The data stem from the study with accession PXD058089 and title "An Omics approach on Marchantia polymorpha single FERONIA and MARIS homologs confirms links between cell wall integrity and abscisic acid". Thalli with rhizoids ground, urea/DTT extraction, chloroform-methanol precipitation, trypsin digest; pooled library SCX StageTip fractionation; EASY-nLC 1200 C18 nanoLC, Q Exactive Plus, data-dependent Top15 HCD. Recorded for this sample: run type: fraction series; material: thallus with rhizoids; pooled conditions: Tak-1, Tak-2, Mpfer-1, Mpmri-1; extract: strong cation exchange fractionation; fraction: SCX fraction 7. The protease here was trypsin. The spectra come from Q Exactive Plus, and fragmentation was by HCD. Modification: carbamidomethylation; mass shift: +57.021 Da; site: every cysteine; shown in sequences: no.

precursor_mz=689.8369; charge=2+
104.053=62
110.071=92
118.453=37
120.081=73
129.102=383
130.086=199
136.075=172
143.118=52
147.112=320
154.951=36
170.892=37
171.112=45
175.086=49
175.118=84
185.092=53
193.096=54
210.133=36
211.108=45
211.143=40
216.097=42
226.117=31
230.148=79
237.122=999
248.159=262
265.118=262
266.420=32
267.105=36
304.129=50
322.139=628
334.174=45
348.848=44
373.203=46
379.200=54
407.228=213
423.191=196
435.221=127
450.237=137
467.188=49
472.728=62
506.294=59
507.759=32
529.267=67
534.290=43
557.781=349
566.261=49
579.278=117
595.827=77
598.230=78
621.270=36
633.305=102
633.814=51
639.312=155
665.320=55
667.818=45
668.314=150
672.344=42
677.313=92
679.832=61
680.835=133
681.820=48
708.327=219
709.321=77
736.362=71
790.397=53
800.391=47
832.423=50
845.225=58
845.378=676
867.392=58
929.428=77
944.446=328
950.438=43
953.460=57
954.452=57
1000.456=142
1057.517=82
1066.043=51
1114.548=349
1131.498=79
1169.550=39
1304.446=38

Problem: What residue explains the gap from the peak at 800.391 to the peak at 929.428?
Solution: Spacing 129.037 -> glutamate (E), residue mass 129.043.

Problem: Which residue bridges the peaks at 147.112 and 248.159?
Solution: The peaks are 101.047 apart, matching threonine (T) with residue mass 101.048.

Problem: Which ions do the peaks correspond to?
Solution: 147.112 y1 +K; 248.159 y2 +T; 379.200 y3 +M; 450.237 y4 +A; 579.278 y5 +E; 708.327 y6 +E; 845.378 y7 +H; 423.191 y7++; 944.446 y8 +V; 472.728 y8++; 1057.517 y9 +L; 529.267 y9++; 1114.548 y10 +G; 557.781 y10++; 639.312 y11++ +Y; 265.118 b2 +TY; 322.139 b3 +G; 435.221 b4 +L; 534.290 b5 +V; 800.391 b7 +HE; 929.428 b8 +E; 1000.456 b9 +A; 1131.498 b10 +M; 566.261 b10++; 129.102 y1-H2O; 130.086 y1-NH3; 230.148 y2-H2O; 304.129 b3-H2O; 237.122 a2; 407.228 a4; 506.294 a5; 680.835 precursor-H2O++; 143.118 internal GL-CO; 171.112 internal GL; 334.174 internal YGL; 467.188 internal HEEA; 104.053 imm M; 110.071 imm H; 136.075 imm Y

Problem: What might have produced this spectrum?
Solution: TYGLVHEEAMTK (very high, 99%)

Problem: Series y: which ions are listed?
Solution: y1, y2, y3, y4, y5, y6, y7, y8, y9, y10 and y11.